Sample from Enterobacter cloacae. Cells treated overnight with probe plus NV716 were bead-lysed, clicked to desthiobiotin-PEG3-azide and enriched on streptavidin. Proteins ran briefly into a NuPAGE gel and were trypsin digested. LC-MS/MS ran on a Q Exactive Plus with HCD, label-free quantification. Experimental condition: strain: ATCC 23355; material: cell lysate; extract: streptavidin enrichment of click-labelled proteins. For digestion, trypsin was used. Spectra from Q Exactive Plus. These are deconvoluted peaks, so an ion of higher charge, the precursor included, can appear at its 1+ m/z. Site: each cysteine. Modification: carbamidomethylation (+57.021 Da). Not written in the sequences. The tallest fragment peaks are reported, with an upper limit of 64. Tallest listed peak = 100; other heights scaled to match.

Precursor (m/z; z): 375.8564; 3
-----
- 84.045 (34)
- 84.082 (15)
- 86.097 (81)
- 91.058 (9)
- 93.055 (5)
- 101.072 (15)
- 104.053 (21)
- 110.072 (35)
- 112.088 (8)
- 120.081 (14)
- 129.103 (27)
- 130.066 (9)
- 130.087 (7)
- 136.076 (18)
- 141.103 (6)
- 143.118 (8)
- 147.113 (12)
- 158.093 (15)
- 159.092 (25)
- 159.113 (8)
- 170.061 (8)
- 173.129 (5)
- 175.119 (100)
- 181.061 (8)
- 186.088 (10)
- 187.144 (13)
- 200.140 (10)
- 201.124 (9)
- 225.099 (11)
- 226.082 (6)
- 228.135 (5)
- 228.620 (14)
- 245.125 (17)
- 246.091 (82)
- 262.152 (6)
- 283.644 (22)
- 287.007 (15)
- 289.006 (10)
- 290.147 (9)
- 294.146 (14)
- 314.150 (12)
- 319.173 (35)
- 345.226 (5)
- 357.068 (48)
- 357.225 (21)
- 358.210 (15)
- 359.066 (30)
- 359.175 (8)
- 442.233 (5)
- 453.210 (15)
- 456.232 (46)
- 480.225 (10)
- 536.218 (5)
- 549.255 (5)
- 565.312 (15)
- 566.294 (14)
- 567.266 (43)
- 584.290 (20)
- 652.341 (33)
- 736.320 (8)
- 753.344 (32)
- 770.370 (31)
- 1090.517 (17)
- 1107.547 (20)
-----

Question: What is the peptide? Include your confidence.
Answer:
1) QNIWQHGSR, 99%

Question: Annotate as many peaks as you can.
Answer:
ion	m/z
y(1) +R	175.12
y(2) +S	262.15
y(3) +G	319.17
y(4) +H	456.23
y(4)++	228.62
y(5) +Q	584.29
y(6) +W	770.37
y(7)++ +I	442.23
y(1)-NH3	158.09
y(2)-NH3	245.13
y(5)-NH3	567.27
y(5)-H2O++	283.64
y(6)-NH3	753.34
b(2)-H2O	225.10
b(2)-NH3	226.08
a(1)	101.07
NI-CO internal	200.14
NI internal	228.14
immonium Q-NH3	84.05
immonium L/I	86.10
immonium H	110.07
immonium R-NH3	112.09
immonium W	159.09

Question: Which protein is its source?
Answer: Metal-dependent carboxypeptidase (DN595_03895, A0AB37VMS7), residues 458 to 466; the same sequence is also encoded elsewhere (other genes: 8).